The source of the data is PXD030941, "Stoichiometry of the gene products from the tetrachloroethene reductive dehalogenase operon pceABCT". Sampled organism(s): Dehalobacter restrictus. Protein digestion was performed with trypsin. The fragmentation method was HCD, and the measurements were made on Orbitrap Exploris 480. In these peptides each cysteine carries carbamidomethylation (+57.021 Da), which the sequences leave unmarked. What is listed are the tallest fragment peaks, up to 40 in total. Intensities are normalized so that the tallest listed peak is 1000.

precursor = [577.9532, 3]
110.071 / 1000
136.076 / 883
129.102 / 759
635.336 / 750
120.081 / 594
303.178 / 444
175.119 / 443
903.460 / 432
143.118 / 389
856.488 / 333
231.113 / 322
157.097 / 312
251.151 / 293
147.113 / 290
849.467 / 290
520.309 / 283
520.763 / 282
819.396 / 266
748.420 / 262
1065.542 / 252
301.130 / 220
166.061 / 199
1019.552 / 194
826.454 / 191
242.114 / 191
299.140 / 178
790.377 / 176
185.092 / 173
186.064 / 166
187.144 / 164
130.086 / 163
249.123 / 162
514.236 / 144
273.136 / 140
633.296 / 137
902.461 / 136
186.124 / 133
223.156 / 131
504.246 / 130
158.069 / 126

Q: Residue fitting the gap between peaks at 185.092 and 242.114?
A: The difference is 57.022, which corresponds to glycine (G), residue mass 57.021.

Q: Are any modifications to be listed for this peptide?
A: No, none to report.

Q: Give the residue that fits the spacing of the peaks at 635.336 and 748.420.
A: With a residue mass of 113.084, leucine or isoleucine (L/I) matches the gap of 113.084.

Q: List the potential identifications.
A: SPGVYYSETIDTSGKK, 0.99

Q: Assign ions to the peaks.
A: 129.102 y1-H2O, 130.086 y1-NH3, 136.076 imm. Y, 147.113 y1, 157.097 a2, 185.092 b2, 242.114 b3, 504.246 b5, 520.309 y5, 635.336 y6, 748.420 y7, 849.467 y8, 1065.542 y10